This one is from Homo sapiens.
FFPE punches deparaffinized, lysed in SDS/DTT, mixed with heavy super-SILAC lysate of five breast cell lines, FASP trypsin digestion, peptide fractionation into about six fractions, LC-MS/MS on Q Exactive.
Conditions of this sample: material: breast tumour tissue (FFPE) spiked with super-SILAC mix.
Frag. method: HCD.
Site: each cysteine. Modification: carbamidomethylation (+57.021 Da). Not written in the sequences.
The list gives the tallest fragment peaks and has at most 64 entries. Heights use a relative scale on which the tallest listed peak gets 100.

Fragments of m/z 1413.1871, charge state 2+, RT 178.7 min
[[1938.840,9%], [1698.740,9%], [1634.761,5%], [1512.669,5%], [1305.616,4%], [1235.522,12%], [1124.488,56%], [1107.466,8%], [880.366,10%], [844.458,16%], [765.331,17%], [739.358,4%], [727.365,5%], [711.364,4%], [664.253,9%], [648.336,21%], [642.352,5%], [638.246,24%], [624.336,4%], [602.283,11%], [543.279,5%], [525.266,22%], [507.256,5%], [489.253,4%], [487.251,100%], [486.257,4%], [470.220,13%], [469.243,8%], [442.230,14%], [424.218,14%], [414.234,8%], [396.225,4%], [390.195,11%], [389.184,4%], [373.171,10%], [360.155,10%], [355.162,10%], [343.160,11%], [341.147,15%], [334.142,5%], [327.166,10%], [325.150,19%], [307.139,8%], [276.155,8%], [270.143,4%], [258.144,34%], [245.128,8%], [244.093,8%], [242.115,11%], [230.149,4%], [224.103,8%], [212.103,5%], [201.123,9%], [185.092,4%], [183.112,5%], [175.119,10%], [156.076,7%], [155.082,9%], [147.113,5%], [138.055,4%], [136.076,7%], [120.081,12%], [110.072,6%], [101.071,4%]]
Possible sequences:
#1 SGIIDPGSTVTVSVM(+15.99)LQPFDYDPNEK [95%]
Modified residues: oxidation on M15
Molecular formula: C124H193N29O44S
Calculated monoisotopic mass: 2824.3477 Da
Precursor error: +4.2 ppm
Source protein: Vesicle-associated membrane protein-associated protein A (VAPA, Q9P0L0)
Protein positions: 65-90
Organism: Homo sapiens
Measured neutral mass: 2824.360 Da
Residues whose order the peaks leave open: S1-I3, I4-D5, P6-S8, T9-V12, S13-V14, M15-Q17, P18-F19
Assigned peaks:
- 101.071: immonium Q
- 120.081: immonium F
- 136.076: immonium Y
- 147.113: y1
- 155.082: internal PG
- 183.112: internal TV-H2O
- 201.123: internal TV
- 212.103: internal PN
- 224.103: internal PGS-H2O
- 230.149: a3
- 242.115: internal PGS
- 244.093: internal NE
- 245.128: internal PF
- 258.144: b3
- 276.155: y2
- 334.142: internal SVM(+15.99)
- 341.147: internal PNE
- 343.160: internal PGST
- 360.155: internal PFD
- 373.171: y3-NH3
- 389.184: internal M(+15.99)LQ
- 390.195: y3
- 442.230: internal PGSTV
- 469.243: y4-H2O
- 470.220: y4-NH3
- 486.257: b5
- 487.251: y4
- 543.279: internal PGSTVT
- 602.283: y5
- 638.246: internal PFDYD
- 727.365: b8
- 765.331: y6
- 880.366: y7
- 1107.466: y9-NH3
- 1124.488: y9
- 1235.522: y10-NH3
- 1512.669: y12
- 1634.761: y14-CH4SO
- 1698.740: y14